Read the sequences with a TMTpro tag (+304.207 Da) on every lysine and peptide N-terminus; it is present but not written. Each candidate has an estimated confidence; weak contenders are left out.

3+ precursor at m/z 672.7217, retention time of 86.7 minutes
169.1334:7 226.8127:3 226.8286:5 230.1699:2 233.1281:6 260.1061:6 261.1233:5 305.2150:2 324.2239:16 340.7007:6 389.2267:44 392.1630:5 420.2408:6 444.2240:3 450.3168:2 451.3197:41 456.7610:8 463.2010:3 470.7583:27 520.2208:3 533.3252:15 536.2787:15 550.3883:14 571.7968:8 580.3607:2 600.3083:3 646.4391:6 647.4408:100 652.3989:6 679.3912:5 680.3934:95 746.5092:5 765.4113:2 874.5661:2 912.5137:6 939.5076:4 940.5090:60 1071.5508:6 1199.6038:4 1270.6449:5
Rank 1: DLFPYMAGAVPVK (high, 99%)
Chemical formula: C83[13C]14H152N16[15N]4O23S
Theoretical neutral mass: 2015.1411 Da
Explained intensity: 73%
Backbone bonds with an ion: 11 of 12
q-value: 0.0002
Protein match: Soluble lytic murein transglycosylase (Bd2711, Q6MJQ8)
Location: 764-776
Protein's organism: Bdellovibrio bacteriovorus
Identified fragments:
169.1334 7 ?
226.8127 3 ?
226.8286 5 ?
230.1699 2 ?
233.1281 6 internal PY-CO
260.1061 6 internal MAG
261.1233 5 internal PY
305.2150 2 intact tag
324.2239 16 y3 2+
340.7007 6 ?
389.2267 44 ?
392.1630 5 internal PYM
420.2408 6 b1
444.2240 3 ?
450.3168 2 ?
451.3197 41 y1
456.7610 8 ?
463.2010 3 internal PYMA
470.7583 27 ?
520.2208 3 internal PYMAG
533.3252 15 b2
536.2787 15 ?
550.3883 14 y2
571.7968 8 ?
580.3607 2 ?
600.3083 3 ?
646.4391 6 ?
647.4408 100 y3
652.3989 6 a3
679.3912 5 ?
680.3934 95 b3
746.5092 5 y4
765.4113 2 ?
874.5661 2 y6
912.5137 6 a5
939.5076 4 ?
940.5090 60 b5
1071.5508 6 b6
1199.6038 4 b8
1270.6449 5 b9

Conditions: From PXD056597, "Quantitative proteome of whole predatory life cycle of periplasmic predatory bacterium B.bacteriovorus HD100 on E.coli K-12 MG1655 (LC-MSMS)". Taxon: Bdellovibrio bacteriovorus HD100. The enzyme used for digestion was trypsin. MS instrument: Orbitrap Fusion Lumos.